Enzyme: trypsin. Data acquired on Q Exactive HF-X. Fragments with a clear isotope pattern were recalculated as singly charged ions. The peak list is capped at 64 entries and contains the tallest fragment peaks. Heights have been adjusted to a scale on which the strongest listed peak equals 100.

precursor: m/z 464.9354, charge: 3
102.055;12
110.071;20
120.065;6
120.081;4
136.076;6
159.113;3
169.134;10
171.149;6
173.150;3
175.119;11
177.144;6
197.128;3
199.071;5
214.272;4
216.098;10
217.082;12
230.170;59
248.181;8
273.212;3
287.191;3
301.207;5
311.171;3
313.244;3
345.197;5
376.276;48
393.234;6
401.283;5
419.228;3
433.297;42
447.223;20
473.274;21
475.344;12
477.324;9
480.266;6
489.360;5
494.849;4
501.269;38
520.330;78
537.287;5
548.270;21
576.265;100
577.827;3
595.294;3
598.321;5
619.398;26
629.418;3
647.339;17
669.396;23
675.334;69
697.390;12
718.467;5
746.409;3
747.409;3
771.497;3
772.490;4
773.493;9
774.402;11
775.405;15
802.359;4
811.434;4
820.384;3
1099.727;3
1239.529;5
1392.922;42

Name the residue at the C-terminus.
It is lysine (K).

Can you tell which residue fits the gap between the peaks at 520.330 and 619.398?
They sit 99.068 apart, and that matches valine (V) (residue mass 99.068).

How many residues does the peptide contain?
9 amino acid residues.

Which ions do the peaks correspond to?
376.276: y1 | 433.297: y2 | 520.330: y3 | 619.398: y4 | 718.467: y5 | 287.191: b1 | 447.223: b2 | 576.265: b3 | 675.334: b4 | 774.402: b5 | 419.228: a2 | 548.270: a3 | 647.339: a4 | 746.409: a5 | 102.055: immonium E | 230.170: whole tag

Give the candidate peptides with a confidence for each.
[+229.1629]-GC[+57.0215]EVVVSGK[+229.1629] (confidence 99%)

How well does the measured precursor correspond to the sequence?
The theoretical value, m/z 464.9356, yields a relative error of -0.3 ppm.